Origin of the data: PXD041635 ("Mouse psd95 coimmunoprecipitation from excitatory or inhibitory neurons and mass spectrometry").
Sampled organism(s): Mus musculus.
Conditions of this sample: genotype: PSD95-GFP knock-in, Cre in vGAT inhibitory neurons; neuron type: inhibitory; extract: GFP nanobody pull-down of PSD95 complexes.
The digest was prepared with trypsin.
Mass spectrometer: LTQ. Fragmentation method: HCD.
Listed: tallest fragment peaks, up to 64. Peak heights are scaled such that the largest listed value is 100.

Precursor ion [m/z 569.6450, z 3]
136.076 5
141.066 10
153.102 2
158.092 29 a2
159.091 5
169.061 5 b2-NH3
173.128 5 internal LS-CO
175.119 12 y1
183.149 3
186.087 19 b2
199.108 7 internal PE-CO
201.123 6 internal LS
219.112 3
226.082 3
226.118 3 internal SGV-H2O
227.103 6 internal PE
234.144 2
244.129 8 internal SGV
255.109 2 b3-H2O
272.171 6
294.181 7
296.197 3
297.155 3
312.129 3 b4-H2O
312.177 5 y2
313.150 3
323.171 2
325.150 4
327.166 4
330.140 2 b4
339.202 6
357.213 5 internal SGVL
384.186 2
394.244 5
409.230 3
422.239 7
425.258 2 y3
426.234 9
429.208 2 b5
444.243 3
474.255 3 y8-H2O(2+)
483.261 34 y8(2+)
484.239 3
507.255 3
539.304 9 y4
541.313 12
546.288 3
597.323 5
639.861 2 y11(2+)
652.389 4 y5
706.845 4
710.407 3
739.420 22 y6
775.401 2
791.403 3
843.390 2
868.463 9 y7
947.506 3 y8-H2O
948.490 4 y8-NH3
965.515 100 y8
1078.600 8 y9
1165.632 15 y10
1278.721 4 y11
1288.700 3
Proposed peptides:
#1 NASGVLSLPESLNLHR, probability 99%
Modifications: none
Elemental formula: C73H123N23O24
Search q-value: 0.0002
Protein match: Ankyrin repeat- and BTB/POZ domain-containing protein 3 (Abtb3, Q6GQW0)
Organism: Mus musculus